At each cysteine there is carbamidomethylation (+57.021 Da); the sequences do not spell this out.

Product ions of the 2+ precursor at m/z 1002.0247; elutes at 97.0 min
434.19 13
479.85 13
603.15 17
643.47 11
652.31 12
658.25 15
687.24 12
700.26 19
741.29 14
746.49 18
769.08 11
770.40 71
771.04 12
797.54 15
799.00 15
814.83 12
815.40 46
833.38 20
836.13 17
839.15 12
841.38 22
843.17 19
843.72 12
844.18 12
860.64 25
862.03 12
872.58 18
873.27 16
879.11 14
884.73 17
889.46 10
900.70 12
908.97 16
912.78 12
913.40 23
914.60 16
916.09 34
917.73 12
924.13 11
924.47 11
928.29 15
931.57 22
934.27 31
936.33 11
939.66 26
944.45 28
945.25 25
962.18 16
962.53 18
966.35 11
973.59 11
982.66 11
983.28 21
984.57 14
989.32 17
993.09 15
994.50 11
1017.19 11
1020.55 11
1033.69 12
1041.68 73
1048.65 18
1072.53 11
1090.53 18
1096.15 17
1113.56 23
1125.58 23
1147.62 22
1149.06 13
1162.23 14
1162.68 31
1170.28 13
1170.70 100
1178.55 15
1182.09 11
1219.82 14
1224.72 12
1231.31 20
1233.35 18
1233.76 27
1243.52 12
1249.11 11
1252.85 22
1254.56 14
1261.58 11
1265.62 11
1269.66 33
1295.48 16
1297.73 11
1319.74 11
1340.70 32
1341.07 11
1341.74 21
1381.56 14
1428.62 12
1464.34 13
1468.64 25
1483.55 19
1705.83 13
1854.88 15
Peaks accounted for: 643.47 y5+, 1041.68 y9+, 1170.70 y10+, 1269.66 y11+, 1340.70 y12+, 1468.64 y14+, 872.58 y16++, 973.59 y18++, 833.38 b9+, 962.53 b10+, 815.40 b9-H2O+, 944.45 y8+ or b10-H2O+, 993.09 parent-H2O++
Proposed peptides:
#1 GTTQFGAAVEPTSLNLLQR (firm)
Intensity explained: 23%
Backbone bonds with an ion: 8 of 18
Neutral mass: 2002.035 Da
Order not fixed by the main ion series: Q4-F5, G6-A7, P11-L14, N15-R19

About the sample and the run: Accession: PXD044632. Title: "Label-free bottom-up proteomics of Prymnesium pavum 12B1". Sample organism: Prymnesium parvum. Conditions of this sample: strain: 12B1; material: lyophilized cell pellet; extract: tryptic peptides (urea/SDS lysate). Protein cleavage by trypsin. Spectra from Orbitrap Fusion, fragmentation method CID. The fragment scans are low resolution (about ±0.5 m/z).